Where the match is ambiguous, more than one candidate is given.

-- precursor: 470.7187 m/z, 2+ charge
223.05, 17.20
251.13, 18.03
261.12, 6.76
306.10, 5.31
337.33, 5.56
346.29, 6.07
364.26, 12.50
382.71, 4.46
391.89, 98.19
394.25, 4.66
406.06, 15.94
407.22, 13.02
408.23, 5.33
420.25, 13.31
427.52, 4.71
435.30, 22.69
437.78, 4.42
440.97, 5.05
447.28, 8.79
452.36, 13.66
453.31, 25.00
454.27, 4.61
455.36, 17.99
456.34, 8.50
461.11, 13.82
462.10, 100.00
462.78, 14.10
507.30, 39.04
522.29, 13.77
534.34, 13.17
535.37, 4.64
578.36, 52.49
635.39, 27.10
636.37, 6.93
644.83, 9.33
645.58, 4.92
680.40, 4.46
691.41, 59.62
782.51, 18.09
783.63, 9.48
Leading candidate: SAFTC[Propionamide]NAR
How sure: possible, 50%
Neutral mass: 939.423 Da
Interpreted peaks:
223.05, 17.20 (?)
251.13, 18.03 (?)
261.12, 6.76 (?)
306.10, 5.31 (b3)
337.33, 5.56 (?)
346.29, 6.07 (?)
364.26, 12.50 (?)
382.71, 4.46 (?)
391.89, 98.19 (y6(2+))
394.25, 4.66 (?)
406.06, 15.94 (?)
407.22, 13.02 (?)
408.23, 5.33 (?)
420.25, 13.31 (?)
427.52, 4.71 (y7(2+))
435.30, 22.69 (?)
437.78, 4.42 (?)
440.97, 5.05 (?)
447.28, 8.79 (?)
452.36, 13.66 (?)
453.31, 25.00 (?)
454.27, 4.61 (?)
455.36, 17.99 (?)
456.34, 8.50 (?)
461.11, 13.82 (?)
462.10, 100.00 (precursor-H2O(2+))
462.78, 14.10 (?)
507.30, 39.04 (?)
522.29, 13.77 (?)
534.34, 13.17 (y4)
535.37, 4.64 (y4 iso1)
578.36, 52.49 (?)
635.39, 27.10 (y5)
636.37, 6.93 (y5 iso1)
644.83, 9.33 (?)
645.58, 4.92 (?)
680.40, 4.46 (?)
691.41, 59.62 (?)
782.51, 18.09 (y6)
783.63, 9.48 (y6 iso1)

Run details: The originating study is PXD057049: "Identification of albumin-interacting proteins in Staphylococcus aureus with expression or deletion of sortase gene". Derived from Staphylococcus aureus. Conditions of this sample: genotype: srtA deletion; treatment: albumin bait; extract: albumin pull-down. Enzymatic digestion was performed using trypsin. The fragmentation method was CID, and the measurements were made on LTQ Orbitrap Elite. The fragment scans are low resolution (about ±0.5 m/z).